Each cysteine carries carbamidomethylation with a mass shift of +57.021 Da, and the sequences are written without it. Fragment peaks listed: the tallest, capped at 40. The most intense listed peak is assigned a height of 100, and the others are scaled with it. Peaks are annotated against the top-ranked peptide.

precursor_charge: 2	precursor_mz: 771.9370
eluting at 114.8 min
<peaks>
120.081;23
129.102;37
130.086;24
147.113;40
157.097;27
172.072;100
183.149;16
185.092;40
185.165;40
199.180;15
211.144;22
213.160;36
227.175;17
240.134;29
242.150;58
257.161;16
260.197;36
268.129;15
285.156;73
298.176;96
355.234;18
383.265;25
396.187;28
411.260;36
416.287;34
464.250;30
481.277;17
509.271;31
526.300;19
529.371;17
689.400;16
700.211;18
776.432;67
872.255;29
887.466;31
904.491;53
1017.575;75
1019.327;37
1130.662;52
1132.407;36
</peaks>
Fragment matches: 147.113 [y1]; 260.197 [y2]; 416.287 [y4]; 529.371 [y5]; 689.400 [y6]; 776.432 [y7]; 904.491 [y8]; 1017.575 [y9]; 1130.662 [y10]; 172.072 [b2]; 285.156 [b3]; 526.300 [b5]; 129.102 [y1-H2O]; 130.086 [y1-NH3]; 887.466 [y8-NH3]; 268.129 [b3-NH3]; 396.187 [b4-NH3]; 509.271 [b5-NH3]; 257.161 [a3]; 157.097 [int. GV]; 185.165 [int. VL-CO]; 199.180 [int. LL-CO]; 213.160 [int. VL]; 227.175 [int. LL]; 242.150 [int. LQ]; 355.234 [int. LQL]; 383.265 [int. LGVL]
First choice: GNLQLLQSCLGVLK
Probability correct: 99%
Modified residues: only the fixed ones
Theoretical neutral mass: 1541.8599 Da
Mass error: -0.3 ppm
Bonds covered: 11 of 13
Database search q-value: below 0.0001
Residues whose order the peaks leave open: G1-N2, G11-V12

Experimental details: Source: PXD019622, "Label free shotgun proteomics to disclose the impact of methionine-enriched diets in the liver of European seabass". Organism(s): Dicentrarchus labrax. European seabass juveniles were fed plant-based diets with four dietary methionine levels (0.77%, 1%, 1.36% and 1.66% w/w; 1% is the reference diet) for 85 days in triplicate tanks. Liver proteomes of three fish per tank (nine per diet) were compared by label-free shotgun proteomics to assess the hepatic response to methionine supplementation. Recorded for this sample: material: liver; time: 85 days of feeding. Protein cleavage by trypsin. Mass spectrometer used: Q Exactive.